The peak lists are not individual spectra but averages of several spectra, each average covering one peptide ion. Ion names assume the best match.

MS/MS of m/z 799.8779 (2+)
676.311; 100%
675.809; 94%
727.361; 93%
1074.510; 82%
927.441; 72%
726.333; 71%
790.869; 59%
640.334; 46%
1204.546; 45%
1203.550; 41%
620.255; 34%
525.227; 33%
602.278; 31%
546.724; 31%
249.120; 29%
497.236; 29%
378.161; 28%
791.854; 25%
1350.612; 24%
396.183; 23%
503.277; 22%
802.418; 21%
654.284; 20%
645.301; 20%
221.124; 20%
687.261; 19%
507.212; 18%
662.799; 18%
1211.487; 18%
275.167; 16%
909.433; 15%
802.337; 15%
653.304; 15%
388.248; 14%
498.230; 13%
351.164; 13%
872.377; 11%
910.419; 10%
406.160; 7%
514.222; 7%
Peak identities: 221.124 -> a_2, 249.120 -> b_2, 275.167 -> y_2, 378.161 -> internal TFE, 388.248 -> y_3, 396.183 -> b_3, 406.160 -> internal EFE, 497.236 -> a_4, 498.230 -> a_4 13C, 503.277 -> y_4, 507.212 -> b_4-H2O, 525.227 -> b_4, 602.278 -> y_10++, 640.334 -> y_5, 654.284 -> b_5-H2O, 675.809 -> y_11++, 676.311 -> y_11++ 13C, 726.333 -> y_12++, 727.361 -> y_6, 790.869 -> prec-H2O++, 872.377 -> b_7, 909.433 -> y_8-H2O, 910.419 -> y_8-NH3, 927.441 -> y_8, 1074.510 -> y_9, 1203.550 -> y_10, 1204.546 -> y_10 13C, 1211.487 -> b_10, 1350.612 -> y_11
Best hit: FTFEFEASHDIQK
Match probability: 0.99
Chemical formula: C74H103N17O23
Intensity explained: 83%
Bond coverage: 10 of 12

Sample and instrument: The sample originates from Zea mays. The fragments were produced by CID.